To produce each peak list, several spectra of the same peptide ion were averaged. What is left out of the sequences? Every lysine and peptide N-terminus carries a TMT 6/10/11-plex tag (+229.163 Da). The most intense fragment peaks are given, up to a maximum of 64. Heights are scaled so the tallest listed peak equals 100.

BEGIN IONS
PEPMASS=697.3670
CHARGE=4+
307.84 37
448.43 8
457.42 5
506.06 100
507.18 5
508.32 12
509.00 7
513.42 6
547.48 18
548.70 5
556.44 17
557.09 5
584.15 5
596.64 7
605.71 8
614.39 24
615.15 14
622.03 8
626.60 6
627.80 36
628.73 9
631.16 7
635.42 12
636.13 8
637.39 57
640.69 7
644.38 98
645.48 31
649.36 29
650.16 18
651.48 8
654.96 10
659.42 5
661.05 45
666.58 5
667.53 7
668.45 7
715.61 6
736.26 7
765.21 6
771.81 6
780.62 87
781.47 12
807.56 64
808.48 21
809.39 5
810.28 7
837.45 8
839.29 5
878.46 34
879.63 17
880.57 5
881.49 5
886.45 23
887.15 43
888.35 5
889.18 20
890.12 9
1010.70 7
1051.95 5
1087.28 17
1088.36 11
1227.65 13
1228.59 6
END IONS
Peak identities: y6 = 644.38 | y7 = 807.56 | y8 = 878.46 | y9^2 = 508.32 | y11 = 1227.65 | y15^2 = 889.18 | y19^2 = 1087.28 | b3^2 = 307.84 | b6^2 = 448.43 | b7 = 1010.70 | b7^2 = 506.06 | b8^2 = 556.44 | b9^2 = 649.36 | b11^2 = 780.62 | b13^2 = 886.45 | b14^3 = 637.39 | b15^3 = 661.05 | y5 or b8-H2O^2 = 547.48 | b3 or y11^2 = 614.39 | y6+i = 645.48 | y7+i = 808.48 | y8+i = 879.63 | y11+i = 1228.59
Proposed peptides:
- RLDAPLDTWVYPDHAYPTTVAR, probability 0.99
Mods: only the fixed ones
Molecular formula: C125[13C]4H193N32[15N]O36
Calculated mass: 2785.4391 Da
Cleavages seen: 10 of 21
Stretches of unproven order: R1-D3, A4-L6, V10-Y11, P12-D13, P17-R22

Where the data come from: This sample is of Zea mays origin. Fragmentation was done with CID. Fragment m/z values are accurate only to about 0.5.